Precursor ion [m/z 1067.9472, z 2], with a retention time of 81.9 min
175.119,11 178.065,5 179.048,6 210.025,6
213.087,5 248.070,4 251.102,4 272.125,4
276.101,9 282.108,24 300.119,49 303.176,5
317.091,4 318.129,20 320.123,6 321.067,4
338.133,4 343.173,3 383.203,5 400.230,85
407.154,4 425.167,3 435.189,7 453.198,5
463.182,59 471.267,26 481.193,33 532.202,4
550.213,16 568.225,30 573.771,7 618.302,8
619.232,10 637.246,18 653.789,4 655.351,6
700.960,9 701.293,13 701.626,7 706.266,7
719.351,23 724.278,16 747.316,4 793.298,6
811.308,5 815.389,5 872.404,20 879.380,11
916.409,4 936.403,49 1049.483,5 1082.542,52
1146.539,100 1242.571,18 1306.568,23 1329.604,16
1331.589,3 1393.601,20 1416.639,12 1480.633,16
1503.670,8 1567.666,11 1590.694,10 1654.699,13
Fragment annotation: y1 at 175.12 | b2-H2O at 213.09 | SC(cam) internal at 248.07 | SY internal at 251.10 | b3-H2O at 300.12 | y3 at 303.18 | b3 at 318.13 | SSY-H2O internal at 320.12 | SSY internal at 338.13 | y4-NH3 at 383.20 | y4 at 400.23 | SSYS internal at 425.17 | a4 at 453.20 | b4-H2O at 463.18 | y5 at 471.27 | b4 at 481.19 | b5-H2O at 550.21 | b5 at 568.23 | y11 2+ at 573.77 | y6 at 618.30 | b6-H2O at 637.25 | y12 2+ at 653.79 | y7-CH4SO at 655.35 | y7 at 719.35 | b7-H2O at 724.28 | b8-H2O at 811.31 | y9-CH4SO at 872.40 | y8 at 879.38 | y9 at 936.40 | y10 at 1049.48 | y11-CH4SO at 1082.54 | y11 at 1146.54 | y12-CH4SO at 1242.57 | y12 at 1306.57 | y13-CH4SO at 1329.60 | y13 at 1393.60 | y14-CH4SO at 1416.64 | y14 at 1480.63 | y15-CH4SO at 1503.67 | y15 at 1567.67 | y16-CH4SO at 1590.69 | y16 at 1654.70
Top candidate: (ac)-TSSYSSSSC(cam)PLGC(cam)TM(ox)APGAR 99%
Modified residues: acetylation on the N-terminus, carbamidomethylation on C9, carbamidomethylation on C13 and oxidation on M15 | Chemical formula: C84H135N25O34S3 | Theoretical neutral mass: 2133.8765 Da | Error: +1.5 ppm | Backbone bonds with an ion: 16 of 19 | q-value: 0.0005 | Protein: Keratin, type I cuticular Ha8 (KRT38, O76015) | Protein's organism: Homo sapiens | Observed mass: 2133.880 Da | Order taken from the database: T1-S3, G18-A19

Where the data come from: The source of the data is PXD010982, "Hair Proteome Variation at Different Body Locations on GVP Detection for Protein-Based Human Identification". Taxonomy: Homo sapiens. Sample details: material: hair. Protein digestion was performed with trypsin. These are HCD spectra acquired on Q Exactive.